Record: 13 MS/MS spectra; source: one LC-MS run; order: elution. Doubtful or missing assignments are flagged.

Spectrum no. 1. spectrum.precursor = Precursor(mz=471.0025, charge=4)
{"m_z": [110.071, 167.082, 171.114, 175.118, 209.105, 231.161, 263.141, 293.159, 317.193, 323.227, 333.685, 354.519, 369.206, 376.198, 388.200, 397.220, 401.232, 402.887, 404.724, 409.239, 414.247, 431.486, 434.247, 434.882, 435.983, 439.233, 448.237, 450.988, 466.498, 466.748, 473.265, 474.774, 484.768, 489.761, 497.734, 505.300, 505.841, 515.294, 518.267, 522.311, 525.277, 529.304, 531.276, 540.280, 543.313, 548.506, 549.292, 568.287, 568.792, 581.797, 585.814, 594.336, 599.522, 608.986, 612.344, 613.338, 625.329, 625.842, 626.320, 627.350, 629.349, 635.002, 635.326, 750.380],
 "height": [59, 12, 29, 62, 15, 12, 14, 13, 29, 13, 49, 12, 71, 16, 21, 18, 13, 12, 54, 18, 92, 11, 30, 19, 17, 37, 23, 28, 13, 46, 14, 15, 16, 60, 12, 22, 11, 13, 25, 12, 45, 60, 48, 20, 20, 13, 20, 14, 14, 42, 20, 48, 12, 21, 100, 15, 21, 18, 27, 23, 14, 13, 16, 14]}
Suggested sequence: (tmtpro)-SHHAASTTTAPTPAAR
Match confidence: 0.99
Explained intensity: 55%
Bonds covered: 11 of 15
Residues whose order the peaks leave open: S1-H2, T9-A10
Fragment matches: [(612.344, "y6"), (414.247, "y4"), (369.206, "b4^2"), (175.118, "y1"), (489.761, "b7-18^2"), (529.304, "b2"), (110.071, "imm H"), (404.724, "b5^2"), (333.685, "b3^2"), (594.336, "y6-18"), (466.748, "parent-17^4"), (439.233, "b6-18^2"), (317.193, "y3"), (626.320, "b10-18^2"), (448.237, "b6^2"), (549.292, "b8^2"), (540.280, "b8-18^2"), (397.220, "y4-17"), (484.768, "y10-18^2"), (635.326, "b10^2"), (209.105, "int. HA"), (515.294, "y5"), (466.498, "parent-18^4")]

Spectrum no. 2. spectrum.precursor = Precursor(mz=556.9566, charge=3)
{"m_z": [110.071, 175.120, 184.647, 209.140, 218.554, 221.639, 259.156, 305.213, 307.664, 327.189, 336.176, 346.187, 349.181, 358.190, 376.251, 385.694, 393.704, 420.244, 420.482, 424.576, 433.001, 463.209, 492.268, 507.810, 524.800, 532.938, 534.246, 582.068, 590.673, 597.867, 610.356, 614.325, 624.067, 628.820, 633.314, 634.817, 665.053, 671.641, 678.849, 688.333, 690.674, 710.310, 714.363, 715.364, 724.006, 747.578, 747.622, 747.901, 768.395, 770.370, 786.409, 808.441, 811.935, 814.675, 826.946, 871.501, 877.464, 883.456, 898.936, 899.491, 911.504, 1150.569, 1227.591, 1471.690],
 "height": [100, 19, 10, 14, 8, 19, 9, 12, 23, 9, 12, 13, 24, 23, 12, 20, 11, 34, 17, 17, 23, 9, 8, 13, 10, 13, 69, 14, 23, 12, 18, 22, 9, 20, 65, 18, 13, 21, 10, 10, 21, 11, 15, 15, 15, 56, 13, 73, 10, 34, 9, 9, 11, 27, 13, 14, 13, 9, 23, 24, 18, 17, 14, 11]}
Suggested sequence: (tmtpro)-HGDTALHVAC(cam)QR
Match confidence: 0.99
Explained intensity: 43%
Bonds covered: 9 of 11
Residues whose order the peaks leave open: G2-D3, C10-Q11
Fragment matches: [(110.071, "imm H"), (534.246, "y4"), (633.314, "y5"), (770.370, "y6"), (899.491, "b6"), (349.181, "b4-18^2"), (358.190, "b4^2"), (307.664, "b3^2"), (614.325, "b3"), (385.694, "y6^2"), (175.120, "y1"), (221.639, "b1^2"), (715.364, "b4"), (1227.591, "y11"), (871.501, "a6"), (305.213, "tag ion"), (393.704, "b5^2"), (768.395, "b5-18"), (463.209, "y3"), (786.409, "b5"), (883.456, "y7")]

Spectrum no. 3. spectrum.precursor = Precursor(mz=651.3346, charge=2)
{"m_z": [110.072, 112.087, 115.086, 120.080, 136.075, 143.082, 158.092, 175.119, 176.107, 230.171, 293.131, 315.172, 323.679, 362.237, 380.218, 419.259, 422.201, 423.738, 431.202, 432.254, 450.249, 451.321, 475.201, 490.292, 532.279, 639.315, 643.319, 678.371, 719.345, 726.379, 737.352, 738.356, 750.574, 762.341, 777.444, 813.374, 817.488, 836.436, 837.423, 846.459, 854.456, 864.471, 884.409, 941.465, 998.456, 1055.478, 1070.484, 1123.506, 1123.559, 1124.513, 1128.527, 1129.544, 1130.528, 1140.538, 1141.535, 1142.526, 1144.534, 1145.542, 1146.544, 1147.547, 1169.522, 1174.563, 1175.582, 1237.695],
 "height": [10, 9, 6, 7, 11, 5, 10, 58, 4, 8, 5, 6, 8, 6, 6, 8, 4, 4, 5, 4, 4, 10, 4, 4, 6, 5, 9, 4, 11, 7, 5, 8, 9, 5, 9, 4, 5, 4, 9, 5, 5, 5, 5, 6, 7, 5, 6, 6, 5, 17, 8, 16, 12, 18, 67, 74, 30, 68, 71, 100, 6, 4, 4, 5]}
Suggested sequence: (tmtpro)-NAC(cam)SVQYR
Match confidence: 0.90
Explained intensity: 14%
Bonds covered: 5 of 7
Residues whose order the peaks leave open: C3-S4, Q6-Y7
Fragment matches: [(175.119, "y1"), (136.075, "imm Y"), (719.345, "b4-18"), (158.092, "y1-17"), (112.087, "imm R-17"), (419.259, "b1"), (737.352, "b4"), (490.292, "b2"), (836.436, "b5")]

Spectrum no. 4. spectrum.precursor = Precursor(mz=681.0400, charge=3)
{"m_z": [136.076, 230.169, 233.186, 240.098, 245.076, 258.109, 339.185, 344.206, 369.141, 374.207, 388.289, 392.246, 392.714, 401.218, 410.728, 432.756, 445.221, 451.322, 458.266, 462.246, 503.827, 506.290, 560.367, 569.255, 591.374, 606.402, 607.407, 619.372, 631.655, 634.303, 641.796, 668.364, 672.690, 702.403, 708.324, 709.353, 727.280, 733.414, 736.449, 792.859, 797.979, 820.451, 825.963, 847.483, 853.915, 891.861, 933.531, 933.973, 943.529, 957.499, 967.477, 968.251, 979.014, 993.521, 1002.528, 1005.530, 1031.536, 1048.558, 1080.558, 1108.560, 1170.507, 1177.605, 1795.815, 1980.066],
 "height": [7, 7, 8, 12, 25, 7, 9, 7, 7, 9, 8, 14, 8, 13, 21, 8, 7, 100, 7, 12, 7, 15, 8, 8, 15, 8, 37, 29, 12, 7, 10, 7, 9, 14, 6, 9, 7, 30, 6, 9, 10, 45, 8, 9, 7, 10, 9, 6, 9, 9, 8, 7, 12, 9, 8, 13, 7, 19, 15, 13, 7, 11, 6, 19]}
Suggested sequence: (tmtpro)-SNLNSLDEQEGVK(tmtpro)
Match confidence: 0.99
Explained intensity: 50%
Bonds covered: 11 of 12
Residues whose order the peaks leave open: G11-V12
Fragment matches: [(451.322, "y1"), (820.451, "b5"), (607.407, "y3"), (733.414, "b4"), (619.372, "b3"), (245.076, "int. DE"), (1048.558, "b7"), (506.290, "b2"), (591.374, "a3"), (392.246, "b1"), (1108.560, "y7"), (240.098, "int. EQ-18"), (1177.605, "b8"), (847.483, "y5-17"), (933.531, "b6"), (432.756, "y5^2"), (258.109, "int. EQ"), (1031.536, "b7-17"), (736.449, "y4")]

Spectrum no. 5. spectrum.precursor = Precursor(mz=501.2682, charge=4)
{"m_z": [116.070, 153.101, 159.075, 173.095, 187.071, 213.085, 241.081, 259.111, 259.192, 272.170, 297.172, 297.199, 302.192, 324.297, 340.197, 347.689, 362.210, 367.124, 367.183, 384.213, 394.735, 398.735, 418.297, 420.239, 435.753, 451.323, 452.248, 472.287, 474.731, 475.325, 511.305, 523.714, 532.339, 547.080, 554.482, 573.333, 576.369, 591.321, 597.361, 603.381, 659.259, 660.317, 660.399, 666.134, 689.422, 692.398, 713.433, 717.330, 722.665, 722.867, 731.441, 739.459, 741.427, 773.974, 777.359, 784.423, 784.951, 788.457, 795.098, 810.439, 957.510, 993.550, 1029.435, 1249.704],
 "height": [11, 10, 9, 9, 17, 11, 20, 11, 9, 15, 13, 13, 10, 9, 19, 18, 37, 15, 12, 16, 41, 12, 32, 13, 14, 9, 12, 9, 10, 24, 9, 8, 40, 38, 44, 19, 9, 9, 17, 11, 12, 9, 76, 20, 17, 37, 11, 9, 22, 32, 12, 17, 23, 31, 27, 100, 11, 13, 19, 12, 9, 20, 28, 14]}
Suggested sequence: (tmtpro)-GLGAGAGAGEESPATSLPR
Match confidence: 0.98
Explained intensity: 25%
Bonds covered: 11 of 18
Residues whose order the peaks leave open: G1-L2, A8-E10, E11-S12, P13-A14, S16-L17, P18-R19
Fragment matches: [(660.399, "b5"), (532.339, "b3"), (362.210, "y7-18^2"), (475.325, "b2"), (741.427, "y7"), (573.333, "y5"), (272.170, "y2"), (788.457, "b7"), (810.439, "y8-18"), (731.441, "b6"), (603.381, "b4"), (713.433, "b6-18"), (957.510, "y9"), (472.287, "y4")]

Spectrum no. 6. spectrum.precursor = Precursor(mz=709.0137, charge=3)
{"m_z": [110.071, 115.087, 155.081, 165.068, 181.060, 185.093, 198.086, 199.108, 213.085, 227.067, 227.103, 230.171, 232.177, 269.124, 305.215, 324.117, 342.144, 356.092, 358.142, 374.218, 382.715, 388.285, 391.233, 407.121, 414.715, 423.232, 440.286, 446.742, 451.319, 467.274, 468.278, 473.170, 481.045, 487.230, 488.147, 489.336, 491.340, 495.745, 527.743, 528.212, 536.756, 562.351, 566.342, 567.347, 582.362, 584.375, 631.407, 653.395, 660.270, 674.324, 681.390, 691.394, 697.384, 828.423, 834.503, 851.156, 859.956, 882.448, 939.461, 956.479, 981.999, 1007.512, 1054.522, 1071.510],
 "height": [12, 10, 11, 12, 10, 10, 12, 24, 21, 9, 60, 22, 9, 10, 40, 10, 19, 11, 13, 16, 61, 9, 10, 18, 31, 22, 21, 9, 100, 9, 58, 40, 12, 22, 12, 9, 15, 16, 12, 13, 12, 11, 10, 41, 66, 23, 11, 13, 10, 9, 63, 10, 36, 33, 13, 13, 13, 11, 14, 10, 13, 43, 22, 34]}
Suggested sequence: (tmtpro)-YVNM(ox)QDPEMDMK(tmtpro)
Match confidence: 0.99
Explained intensity: 49%
Bonds covered: 10 of 11
Residues whose order the peaks leave open: P7-E8
Fragment matches: [(451.319, "y1"), (582.362, "y2"), (681.390, "b3"), (468.278, "b1"), (1007.512, "b6-64"), (567.347, "b2"), (305.215, "tag ion"), (473.170, "int. DPEM"), (697.384, "y3"), (1071.510, "b6"), (828.423, "b4"), (414.715, "y4^2"), (1054.522, "y6"), (440.286, "a1"), (939.461, "b5-17"), (358.142, "int. PEM"), (653.395, "a3"), (956.479, "b5")]

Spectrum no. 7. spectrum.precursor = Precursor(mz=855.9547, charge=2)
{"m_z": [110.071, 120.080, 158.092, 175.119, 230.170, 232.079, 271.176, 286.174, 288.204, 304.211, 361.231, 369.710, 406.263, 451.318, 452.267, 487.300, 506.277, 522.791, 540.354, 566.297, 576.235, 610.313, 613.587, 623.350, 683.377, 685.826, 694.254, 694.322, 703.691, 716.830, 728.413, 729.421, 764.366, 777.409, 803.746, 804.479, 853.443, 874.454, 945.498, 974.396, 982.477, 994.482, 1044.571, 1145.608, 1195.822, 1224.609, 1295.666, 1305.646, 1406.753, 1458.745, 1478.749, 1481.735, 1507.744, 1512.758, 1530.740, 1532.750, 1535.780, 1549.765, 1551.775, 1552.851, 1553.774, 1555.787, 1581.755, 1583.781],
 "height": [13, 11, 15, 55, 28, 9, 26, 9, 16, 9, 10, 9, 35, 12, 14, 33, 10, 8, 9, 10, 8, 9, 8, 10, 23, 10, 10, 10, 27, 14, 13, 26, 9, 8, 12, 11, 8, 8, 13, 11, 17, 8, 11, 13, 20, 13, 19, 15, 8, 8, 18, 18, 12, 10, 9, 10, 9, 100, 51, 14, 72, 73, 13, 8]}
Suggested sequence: (tmtpro)-TC(cam)TVSELEAQLR
Match confidence: 0.99
Explained intensity: 29%
Bonds covered: 10 of 11
Residues whose order the peaks leave open: L7-E8
Fragment matches: [(175.119, "y1"), (406.263, "b1"), (487.300, "y4"), (729.421, "y6"), (271.176, "y2-17"), (1295.666, "b9"), (982.477, "b6"), (288.204, "y2"), (1305.646, "y11"), (158.092, "y1-17"), (1224.609, "b8"), (945.498, "y8"), (1145.608, "y10"), (1044.571, "y9"), (566.297, "b2"), (853.443, "b5"), (522.791, "y9^2")]

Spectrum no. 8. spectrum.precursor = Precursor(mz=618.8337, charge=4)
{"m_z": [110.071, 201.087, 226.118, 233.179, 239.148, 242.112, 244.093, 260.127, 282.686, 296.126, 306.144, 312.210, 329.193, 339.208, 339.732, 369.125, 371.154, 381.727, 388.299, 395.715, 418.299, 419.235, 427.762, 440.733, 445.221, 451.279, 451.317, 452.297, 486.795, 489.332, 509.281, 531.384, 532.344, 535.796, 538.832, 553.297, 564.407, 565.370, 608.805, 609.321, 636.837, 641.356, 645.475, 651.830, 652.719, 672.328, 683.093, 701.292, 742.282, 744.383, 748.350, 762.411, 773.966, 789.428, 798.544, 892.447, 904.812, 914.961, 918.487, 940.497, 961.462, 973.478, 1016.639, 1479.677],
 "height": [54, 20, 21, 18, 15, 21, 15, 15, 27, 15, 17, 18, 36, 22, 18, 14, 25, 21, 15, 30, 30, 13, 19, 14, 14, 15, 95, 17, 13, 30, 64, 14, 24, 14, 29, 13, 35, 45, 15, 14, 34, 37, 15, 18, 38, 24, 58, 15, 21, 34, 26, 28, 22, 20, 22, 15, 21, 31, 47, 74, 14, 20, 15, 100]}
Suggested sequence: (tmtpro)-ALGEDQVAETSAMSDVLK(tmtpro)
Match confidence: 0.60
Fragment matches: [(451.317, "y1"), (918.487, "b6"), (564.407, "y2"), (489.332, "b2")]

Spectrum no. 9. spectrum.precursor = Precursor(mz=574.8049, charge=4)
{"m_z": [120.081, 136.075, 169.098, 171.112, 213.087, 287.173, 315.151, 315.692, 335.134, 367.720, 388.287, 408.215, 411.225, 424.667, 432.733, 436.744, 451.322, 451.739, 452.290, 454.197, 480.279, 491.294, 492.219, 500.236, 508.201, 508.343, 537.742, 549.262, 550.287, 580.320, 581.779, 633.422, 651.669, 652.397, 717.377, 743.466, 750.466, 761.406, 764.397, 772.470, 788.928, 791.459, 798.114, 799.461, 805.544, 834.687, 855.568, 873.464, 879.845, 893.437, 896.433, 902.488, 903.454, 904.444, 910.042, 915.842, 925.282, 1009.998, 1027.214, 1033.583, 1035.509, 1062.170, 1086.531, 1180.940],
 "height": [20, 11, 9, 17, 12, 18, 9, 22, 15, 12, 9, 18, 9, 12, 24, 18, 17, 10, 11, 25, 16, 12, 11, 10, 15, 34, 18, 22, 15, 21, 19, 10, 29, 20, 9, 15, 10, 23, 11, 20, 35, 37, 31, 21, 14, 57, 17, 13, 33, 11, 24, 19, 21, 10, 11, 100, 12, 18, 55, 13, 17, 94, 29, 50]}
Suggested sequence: (tmtpro)-MDVNVGDIDIEGPEGK(tmtpro)
Match confidence: 0.90
Explained intensity: 15%
Bonds covered: 9 of 15
Residues whose order the peaks leave open: M1-D2, V3-N4, G6-D7, I8-D9, I10-E11, P13-E14
Fragment matches: [(791.459, "y5"), (508.343, "y2"), (903.454, "b6-17"), (902.488, "b6-18"), (451.322, "y1"), (1035.509, "b7"), (873.464, "y14^2"), (1033.583, "y7"), (367.720, "y4^2"), (764.397, "b4"), (717.377, "y11^2")]

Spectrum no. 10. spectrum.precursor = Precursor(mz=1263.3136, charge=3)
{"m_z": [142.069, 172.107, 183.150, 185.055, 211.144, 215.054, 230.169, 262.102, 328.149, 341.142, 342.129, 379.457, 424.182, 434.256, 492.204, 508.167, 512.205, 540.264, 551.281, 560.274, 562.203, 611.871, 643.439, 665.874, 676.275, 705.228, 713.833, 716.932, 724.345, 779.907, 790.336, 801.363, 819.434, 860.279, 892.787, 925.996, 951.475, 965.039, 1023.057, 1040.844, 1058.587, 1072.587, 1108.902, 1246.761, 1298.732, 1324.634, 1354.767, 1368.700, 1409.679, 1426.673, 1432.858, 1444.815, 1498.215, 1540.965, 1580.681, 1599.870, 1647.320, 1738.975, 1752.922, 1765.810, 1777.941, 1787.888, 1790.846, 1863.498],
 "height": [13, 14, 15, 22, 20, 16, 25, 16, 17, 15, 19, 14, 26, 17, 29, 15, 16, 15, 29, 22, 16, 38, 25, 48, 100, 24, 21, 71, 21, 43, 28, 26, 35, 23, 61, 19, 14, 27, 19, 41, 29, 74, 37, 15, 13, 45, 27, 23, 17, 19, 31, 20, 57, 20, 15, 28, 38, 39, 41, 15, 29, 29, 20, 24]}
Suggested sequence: (tmtpro)-SPSDVK(tmtpro)PLPSPDTDVPLSSVEIENPETSDQ
Match confidence: 0.60
Fragment matches: [(676.275, "y6"), (1072.587, "b15^2"), (716.932, "b8^2"), (611.871, "b6^2"), (1432.858, "b8"), (643.439, "int. K(tmtpro)PL"), (1023.057, "b14^2"), (328.149, "int. PET"), (262.102, "y2"), (341.142, "int. ENP")]

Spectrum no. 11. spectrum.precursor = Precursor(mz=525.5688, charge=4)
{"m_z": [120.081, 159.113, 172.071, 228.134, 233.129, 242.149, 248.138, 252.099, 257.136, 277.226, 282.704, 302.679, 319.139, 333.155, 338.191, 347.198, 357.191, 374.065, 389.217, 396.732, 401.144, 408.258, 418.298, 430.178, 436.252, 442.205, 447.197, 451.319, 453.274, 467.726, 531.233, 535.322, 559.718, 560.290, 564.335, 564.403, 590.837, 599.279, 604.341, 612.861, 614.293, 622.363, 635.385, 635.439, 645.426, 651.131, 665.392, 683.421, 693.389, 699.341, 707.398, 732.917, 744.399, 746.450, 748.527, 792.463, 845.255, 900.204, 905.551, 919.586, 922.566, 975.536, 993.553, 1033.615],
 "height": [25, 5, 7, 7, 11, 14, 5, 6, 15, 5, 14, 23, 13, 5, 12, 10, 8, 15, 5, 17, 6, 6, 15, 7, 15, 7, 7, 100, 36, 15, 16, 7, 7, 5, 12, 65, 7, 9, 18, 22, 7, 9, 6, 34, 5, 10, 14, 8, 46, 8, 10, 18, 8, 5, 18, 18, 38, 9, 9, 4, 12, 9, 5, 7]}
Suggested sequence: (tmtpro)-MVSAVLQFGNIALK(tmtpro)
Match confidence: 0.99
Explained intensity: 51%
Bonds covered: 12 of 13
Residues whose order the peaks leave open: G9-N10
Fragment matches: [(451.319, "y1"), (564.403, "y2"), (693.389, "b4"), (635.439, "y3"), (120.081, "imm F"), (748.527, "y4"), (604.341, "b3-18"), (792.463, "b5"), (436.252, "b1"), (282.704, "y2^2"), (242.149, "int. LQ"), (665.392, "a4"), (319.139, "int. FGN"), (622.363, "b3"), (905.551, "b6"), (447.197, "int. QFGN"), (172.071, "int. GN"), (228.134, "int. NI"), (1033.615, "b7"), (535.322, "b2"), (408.258, "a1"), (333.155, "int. QFG"), (389.217, "int. LQF"), (919.586, "y6")]

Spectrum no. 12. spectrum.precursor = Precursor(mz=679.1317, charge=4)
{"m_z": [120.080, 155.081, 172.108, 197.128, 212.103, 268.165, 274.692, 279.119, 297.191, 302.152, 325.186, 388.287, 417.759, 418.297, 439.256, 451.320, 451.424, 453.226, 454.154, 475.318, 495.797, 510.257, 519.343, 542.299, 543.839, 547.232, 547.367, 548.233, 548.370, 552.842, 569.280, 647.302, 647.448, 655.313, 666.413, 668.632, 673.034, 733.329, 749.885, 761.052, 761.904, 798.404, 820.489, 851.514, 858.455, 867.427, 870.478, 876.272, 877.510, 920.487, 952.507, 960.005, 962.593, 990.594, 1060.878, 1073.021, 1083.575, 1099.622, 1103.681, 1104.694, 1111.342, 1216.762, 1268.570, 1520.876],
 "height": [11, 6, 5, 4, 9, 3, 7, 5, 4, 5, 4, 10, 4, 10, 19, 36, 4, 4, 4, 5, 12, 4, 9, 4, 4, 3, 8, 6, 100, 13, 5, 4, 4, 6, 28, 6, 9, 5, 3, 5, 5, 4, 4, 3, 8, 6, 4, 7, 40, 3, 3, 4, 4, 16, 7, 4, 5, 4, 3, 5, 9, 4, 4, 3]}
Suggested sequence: (tmtpro)-LTFPGGLLIGC(cam)SPGFMNVPK(tmtpro)
Match confidence: 0.99
Explained intensity: 55%
Bonds covered: 11 of 19
Residues whose order the peaks leave open: P4-G5, G10-N17
Fragment matches: [(548.370, "y2"), (877.510, "b6"), (451.320, "y1"), (666.413, "b3"), (990.594, "b7"), (120.080, "imm F"), (418.297, "b1"), (519.343, "b2"), (212.103, "int. PGG"), (274.692, "y2^2"), (155.081, "int. PG"), (302.152, "int. FPG"), (279.119, "int. FM"), (647.448, "y3"), (820.489, "b5"), (197.128, "int. VP"), (1216.762, "b9"), (325.186, "int. PGGL"), (1103.681, "b8"), (547.232, "int. PGFMN")]

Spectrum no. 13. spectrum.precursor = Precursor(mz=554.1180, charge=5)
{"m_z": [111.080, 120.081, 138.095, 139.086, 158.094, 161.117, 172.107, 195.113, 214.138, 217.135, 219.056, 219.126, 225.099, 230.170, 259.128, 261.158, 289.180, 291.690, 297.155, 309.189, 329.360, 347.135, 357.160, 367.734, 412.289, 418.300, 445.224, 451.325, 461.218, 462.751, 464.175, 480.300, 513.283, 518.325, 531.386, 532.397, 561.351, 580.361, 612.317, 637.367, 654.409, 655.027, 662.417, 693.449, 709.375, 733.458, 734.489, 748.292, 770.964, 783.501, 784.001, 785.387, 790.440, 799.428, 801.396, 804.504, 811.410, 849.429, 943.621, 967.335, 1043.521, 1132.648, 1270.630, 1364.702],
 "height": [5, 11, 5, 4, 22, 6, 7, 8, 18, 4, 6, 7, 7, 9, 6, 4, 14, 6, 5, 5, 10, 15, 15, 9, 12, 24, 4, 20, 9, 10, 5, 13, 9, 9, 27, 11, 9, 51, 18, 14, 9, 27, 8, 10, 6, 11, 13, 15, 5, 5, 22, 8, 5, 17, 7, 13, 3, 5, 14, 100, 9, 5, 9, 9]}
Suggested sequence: (tmtpro)-ILMAAPGMAIPPFIMNTLEK(tmtpro)
Match confidence: 0.90
Explained intensity: 24%
Bonds covered: 8 of 19
Residues whose order the peaks leave open: P6-T17
Fragment matches: [(580.361, "y2"), (531.386, "b2"), (418.300, "b1"), (451.325, "y1"), (357.160, "int. APGM"), (804.504, "b5"), (733.458, "b4"), (120.081, "imm F"), (693.449, "y3"), (662.417, "b3"), (297.155, "int. AAPG")]

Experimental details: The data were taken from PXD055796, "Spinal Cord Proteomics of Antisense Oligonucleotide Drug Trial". The sample originates from Homo sapiens. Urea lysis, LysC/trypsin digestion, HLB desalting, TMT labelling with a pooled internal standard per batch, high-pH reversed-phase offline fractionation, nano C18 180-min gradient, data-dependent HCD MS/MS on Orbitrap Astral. Conditions of this sample: run type: fraction series; material: spinal cord tissue; extract: high-pH reversed-phase peptide fraction; fraction: 60. Peptides were produced with trypsin as the protease. Instrument: Orbitrap Astral (fragmentation by HCD).